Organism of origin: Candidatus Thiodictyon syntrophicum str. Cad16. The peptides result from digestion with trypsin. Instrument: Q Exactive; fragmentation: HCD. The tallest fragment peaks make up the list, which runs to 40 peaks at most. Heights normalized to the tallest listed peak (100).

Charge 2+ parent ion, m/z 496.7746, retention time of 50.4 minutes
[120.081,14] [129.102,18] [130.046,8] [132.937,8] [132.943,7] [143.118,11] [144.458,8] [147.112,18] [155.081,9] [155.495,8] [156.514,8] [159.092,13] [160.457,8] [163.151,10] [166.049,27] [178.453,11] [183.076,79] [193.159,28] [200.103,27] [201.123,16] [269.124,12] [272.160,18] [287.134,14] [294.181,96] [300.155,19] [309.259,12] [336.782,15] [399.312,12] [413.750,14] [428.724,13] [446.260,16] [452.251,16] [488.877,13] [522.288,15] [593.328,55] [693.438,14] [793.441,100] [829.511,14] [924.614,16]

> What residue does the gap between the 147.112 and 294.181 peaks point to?
The match is phenylalanine (F): gap 147.069, residue mass 147.068.

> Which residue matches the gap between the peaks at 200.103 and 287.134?
That is a gap of 87.031, so it matches serine (S) (residue mass 87.032).

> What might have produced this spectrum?
AQSIALDFK (confidence 0.99)

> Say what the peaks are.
[(120.081, "Imm-F"), (129.102, "y1-18"), (147.112, "y1"), (183.076, "b2-17"), (200.103, "b2"), (201.123, "internal SI"), (269.124, "b3-18"), (272.160, "internal SIA"), (287.134, "b3"), (294.181, "y2"), (300.155, "internal ALD"), (452.251, "y8-18^2"), (522.288, "y4"), (593.328, "y5"), (793.441, "y7")]

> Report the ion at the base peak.
The signal at m/z 793.441 is annotated y7: the last 7 residues (SIALDFK), charge 1+.

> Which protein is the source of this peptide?
Elongation factor 4 (lepA, A0A2K8UDN6), residues 59 to 67.